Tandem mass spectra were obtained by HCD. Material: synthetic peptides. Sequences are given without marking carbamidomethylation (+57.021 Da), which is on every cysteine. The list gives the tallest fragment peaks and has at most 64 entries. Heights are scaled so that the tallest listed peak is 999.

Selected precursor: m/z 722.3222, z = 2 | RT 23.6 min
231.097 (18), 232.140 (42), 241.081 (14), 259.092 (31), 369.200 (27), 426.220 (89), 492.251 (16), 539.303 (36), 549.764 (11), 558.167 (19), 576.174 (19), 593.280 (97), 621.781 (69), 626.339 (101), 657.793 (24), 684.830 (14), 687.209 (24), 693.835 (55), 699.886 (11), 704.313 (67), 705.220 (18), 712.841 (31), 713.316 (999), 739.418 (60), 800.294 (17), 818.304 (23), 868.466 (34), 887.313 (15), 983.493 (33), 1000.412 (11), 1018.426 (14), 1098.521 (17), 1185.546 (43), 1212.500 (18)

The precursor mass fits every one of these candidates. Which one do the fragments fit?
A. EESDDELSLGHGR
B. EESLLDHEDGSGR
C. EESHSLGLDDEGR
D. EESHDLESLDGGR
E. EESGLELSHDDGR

A = EESDDELSLGHGR.

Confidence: 99%
What each peak is: y(2) +GR 232.140, y(3) +H 369.200, y(4) +G 426.220, y(5) +L 539.303, y(6) +S 626.339, y(7) +L 739.418, y(8) +E 868.466, y(9) +D 983.493, y(9)^2 492.251, y(10) +D 1098.521, y(10)^2 549.764, y(11) +S 1185.546, y(11)^2 593.280, y(12)^2 +E 657.793, b(2) +EE 259.092, b(5) +SDD 576.174, b(6) +E 705.220, b(7) +L 818.304, b(9) +SL 1018.426, b(11) +GH 1212.500, b(2)-H2O 241.081, b(5)-H2O 558.167, b(6)-H2O 687.209, b(7)-H2O 800.294, b(8)-H2O 887.313, b(9)-H2O 1000.412, a(2) 231.097, parent-H2O^2 713.316